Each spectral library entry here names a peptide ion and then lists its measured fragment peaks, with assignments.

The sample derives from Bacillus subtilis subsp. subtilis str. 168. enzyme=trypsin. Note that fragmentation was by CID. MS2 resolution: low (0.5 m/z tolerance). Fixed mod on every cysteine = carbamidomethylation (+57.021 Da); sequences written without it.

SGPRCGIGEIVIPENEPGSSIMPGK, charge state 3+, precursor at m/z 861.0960
301.20 11 y3
457.82 7 b9^2
470.28 6
514.44 21 b10^2
555.03 6
563.96 39 b11^2
564.97 4
598.44 4 b6-NH3
606.41 7
611.58 6
620.57 28 b12^2
644.50 5
648.41 7
672.08 59 y13^2
672.99 6
719.48 4 y7
728.57 16 y14^2 or b7
729.58 6
733.59 4 b14^2
746.35 4
748.62 4
755.47 4
794.25 4
798.53 4
808.55 6
809.28 7
812.99 4
817.72 4
826.59 100
830.38 4
834.63 13 y16^2
835.43 4
843.32 16
844.36 9
846.89 6
849.78 4
873.63 16 y9
874.63 4 y9 isotope
875.53 5
914.59 5 b9
996.85 5
1002.61 4 y10
1004.65 7
1019.41 4
1027.70 6 b10
1028.66 6
1042.49 6
1066.88 5
1075.86 16 b21^2
1103.69 7
1126.69 12 b11
1127.72 6 b11 isotope
1132.88 9
1141.38 63 b22^2
1142.17 16
1142.80 4
1239.74 37 b12
1240.76 20 b12 isotope
1241.74 7
1325.64 4
1342.76 46 y13
1343.80 24 y13 isotope
1344.79 10
1349.73 9
Estimated confidence: high, 99%